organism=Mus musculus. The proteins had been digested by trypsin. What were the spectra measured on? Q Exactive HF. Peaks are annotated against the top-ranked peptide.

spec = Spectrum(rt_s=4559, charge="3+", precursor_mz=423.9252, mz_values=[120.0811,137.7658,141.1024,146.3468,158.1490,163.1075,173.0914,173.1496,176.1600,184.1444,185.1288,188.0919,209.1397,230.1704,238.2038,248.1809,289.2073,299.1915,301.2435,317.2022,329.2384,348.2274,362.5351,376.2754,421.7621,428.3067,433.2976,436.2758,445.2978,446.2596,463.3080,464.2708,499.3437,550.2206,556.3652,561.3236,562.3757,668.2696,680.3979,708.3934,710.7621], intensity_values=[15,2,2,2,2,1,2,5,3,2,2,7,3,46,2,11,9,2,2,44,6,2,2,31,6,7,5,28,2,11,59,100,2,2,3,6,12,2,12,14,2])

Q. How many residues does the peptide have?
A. 7 amino acid residues.

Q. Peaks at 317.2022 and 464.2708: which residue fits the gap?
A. Observed difference: 147.0686. Matching residue: phenylalanine (F). Residue mass: 147.0684.

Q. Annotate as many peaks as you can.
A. y1 +K[+229.1629] 376.2754, y2 +S 463.3080, y3 +V 562.3757, b1 +[+229.1629]-S 317.2022, b2 +F 464.2708, b3 +P 561.3236, b4 +F 708.3934, y2-18 445.2978, b2-18 446.2596, a1 289.2073, a2 436.2758, a4 680.3979, imm(F) 120.0811, cleaved tag 230.1704

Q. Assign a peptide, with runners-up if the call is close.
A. [+229.1629]-SFPFVSK[+229.1629]
Estimated probability: 99%

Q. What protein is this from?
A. Carbamoyl-phosphate synthase [ammonia], mitochondrial (Cps1, Q8C196), residues 1263 to 1269; it is shared, with other genes numbering 1.

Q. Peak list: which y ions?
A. y1, y2 and y3.

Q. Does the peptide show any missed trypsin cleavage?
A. Zero missed sites.